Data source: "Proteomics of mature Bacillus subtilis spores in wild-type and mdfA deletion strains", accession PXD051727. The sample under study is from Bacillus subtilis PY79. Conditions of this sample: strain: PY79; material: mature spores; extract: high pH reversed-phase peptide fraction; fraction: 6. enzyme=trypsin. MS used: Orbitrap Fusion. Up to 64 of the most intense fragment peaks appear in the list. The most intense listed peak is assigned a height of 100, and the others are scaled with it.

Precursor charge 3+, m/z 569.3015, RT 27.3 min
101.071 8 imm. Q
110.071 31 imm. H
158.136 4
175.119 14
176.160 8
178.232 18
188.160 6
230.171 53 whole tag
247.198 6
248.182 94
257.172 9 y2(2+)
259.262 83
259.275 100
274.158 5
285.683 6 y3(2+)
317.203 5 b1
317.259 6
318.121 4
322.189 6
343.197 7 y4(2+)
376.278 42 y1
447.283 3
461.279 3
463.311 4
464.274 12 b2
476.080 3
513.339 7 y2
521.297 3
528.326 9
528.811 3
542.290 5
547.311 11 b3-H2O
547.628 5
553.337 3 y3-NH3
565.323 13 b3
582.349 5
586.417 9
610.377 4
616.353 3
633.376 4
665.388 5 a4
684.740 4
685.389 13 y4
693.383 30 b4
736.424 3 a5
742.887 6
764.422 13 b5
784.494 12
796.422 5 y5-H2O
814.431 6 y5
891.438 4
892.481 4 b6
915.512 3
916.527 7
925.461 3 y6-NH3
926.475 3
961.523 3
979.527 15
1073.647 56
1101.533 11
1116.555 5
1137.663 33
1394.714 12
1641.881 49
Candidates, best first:
1. [TMT6plex]-SFTQAQEDGHK[TMT6plex] (99%)
PTMs: a TMT 6/10/11-plex tag on the N-terminus and a TMT 6/10/11-plex tag on K11
Calculated monoisotopic mass: 1704.8837 Da
Mass error: -0.6 ppm
Backbone bonds with an ion: 10 of 10
Observed mass: 1704.883 Da
Order not fixed by the main ion series: none